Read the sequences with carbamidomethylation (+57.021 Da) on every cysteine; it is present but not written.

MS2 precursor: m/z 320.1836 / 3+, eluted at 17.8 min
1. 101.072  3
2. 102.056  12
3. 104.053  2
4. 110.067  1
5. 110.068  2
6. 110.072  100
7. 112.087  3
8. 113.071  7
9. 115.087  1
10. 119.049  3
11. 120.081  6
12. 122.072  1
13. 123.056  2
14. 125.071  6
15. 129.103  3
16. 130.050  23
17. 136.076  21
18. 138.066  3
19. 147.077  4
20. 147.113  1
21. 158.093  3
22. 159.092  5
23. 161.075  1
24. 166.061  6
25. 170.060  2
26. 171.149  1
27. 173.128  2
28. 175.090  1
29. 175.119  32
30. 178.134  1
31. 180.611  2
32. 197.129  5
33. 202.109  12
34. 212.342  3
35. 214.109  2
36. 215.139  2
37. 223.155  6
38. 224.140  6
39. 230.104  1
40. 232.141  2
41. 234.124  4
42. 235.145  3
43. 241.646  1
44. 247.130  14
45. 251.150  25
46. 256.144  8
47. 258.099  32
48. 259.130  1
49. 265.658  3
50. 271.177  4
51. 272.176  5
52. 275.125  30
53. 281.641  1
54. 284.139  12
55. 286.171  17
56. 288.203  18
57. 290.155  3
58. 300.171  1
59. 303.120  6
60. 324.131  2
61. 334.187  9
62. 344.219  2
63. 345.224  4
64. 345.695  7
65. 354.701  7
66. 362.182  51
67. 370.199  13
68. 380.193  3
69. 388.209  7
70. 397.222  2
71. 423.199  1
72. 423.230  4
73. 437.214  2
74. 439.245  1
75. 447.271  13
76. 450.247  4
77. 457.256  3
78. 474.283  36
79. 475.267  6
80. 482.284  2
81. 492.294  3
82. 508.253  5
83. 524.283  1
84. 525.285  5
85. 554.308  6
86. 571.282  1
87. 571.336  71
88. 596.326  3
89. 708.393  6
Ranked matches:
- IHHPWIR | 99%
PTMs: none; Calculated monoisotopic mass: 957.5297 Da; Bond coverage: 6 of 6; Source protein: Alpha-crystallin B chain (CRYAB, P02511); Peptide ends: one end was not made by the enzyme; Order not shown by the fragments: none
Interpreted peaks: {"immonium H": 110.072, "y4": 571.336, "y3": 474.283, "y1": 175.119, "internal HH": 275.125, "b2": 251.150, "y2": 288.203, "y4++": 286.171, "internal HH-CO": 247.130, "b3-H2O": 370.199, "internal PW": 284.139, "internal PW-CO": 256.144, "b3": 388.209, "y5++": 354.701, "a2": 223.155, "y5": 708.393, "y4-NH3": 554.308, "internal WI-CO": 272.176, "immonium W": 159.092, "y2-NH3": 271.177, "y6++": 423.230, "y1-NH3": 158.093, "y3-NH3": 457.256, "immonium R-NH3": 112.087, "internal PWI": 397.222, "internal WI": 300.171}

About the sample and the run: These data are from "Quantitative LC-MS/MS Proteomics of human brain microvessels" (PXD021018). This one is from Homo sapiens. Sample details: material: brain microvessels; extract: tryptic peptides (FASP). The proteins underwent trypsin digestion. The instrument in this experiment was Q Exactive HF; ions were fragmented by HCD.